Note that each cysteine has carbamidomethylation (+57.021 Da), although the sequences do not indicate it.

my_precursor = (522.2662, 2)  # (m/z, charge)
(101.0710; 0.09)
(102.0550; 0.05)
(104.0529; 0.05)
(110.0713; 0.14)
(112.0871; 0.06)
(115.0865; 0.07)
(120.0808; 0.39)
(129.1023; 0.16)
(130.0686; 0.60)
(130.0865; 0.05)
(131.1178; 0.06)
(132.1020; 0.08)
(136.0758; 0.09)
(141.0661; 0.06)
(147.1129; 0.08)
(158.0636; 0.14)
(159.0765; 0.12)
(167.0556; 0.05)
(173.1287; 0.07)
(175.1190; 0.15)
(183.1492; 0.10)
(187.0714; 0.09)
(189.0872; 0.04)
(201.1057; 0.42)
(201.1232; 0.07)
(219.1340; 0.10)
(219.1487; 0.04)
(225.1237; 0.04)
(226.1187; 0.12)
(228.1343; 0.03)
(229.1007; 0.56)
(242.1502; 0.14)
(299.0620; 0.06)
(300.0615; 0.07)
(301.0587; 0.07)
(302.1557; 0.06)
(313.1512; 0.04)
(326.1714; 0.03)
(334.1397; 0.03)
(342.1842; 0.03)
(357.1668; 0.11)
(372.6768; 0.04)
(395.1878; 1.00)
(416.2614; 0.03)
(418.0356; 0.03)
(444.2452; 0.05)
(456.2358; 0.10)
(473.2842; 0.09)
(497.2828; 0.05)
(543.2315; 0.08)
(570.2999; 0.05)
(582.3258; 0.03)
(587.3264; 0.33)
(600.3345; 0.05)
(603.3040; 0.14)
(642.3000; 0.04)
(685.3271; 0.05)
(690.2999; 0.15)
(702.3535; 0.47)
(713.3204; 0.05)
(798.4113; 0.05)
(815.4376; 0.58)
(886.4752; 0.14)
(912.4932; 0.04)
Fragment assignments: y_1 175.12, y_4 416.26, y_5 473.28, y_6 587.33, y_7 702.35, y_8 815.44, y_9 886.48, b_1 158.06, b_2 229.10, b_3 342.18, y_6-NH3 570.30, y_7-NH3 685.33, y_8-NH3 798.41, a_1 130.07, a_2 201.11, internal-GGL 228.13, internal-GLA 242.15, Imm-M 104.05, Imm-R-NH3 112.09
Best candidate: [Delta:H(2)C(2)]-MALDNGGLAR
Confidence in the match: very likely, 85%
Monoisotopic mass: 1042.5230 Da
Error: -4.9 ppm
Bond coverage: 7 of 9
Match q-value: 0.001
From protein: Inter alpha-trypsin inhibitor, heavy chain 4 (Itih4, A6X935)
Location: 429-438
Protein's organism: Mus musculus
Neutral mass: 1042.518 Da
Residues the ladder does not order: G7-A9

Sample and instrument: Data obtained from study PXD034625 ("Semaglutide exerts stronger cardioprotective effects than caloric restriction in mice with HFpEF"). Source organism: Mus musculus. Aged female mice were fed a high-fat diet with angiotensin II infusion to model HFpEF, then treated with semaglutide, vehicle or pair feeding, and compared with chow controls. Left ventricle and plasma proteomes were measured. Sample conditions: material: blood plasma. Digest: trypsin. Peptide fragmentation: HCD.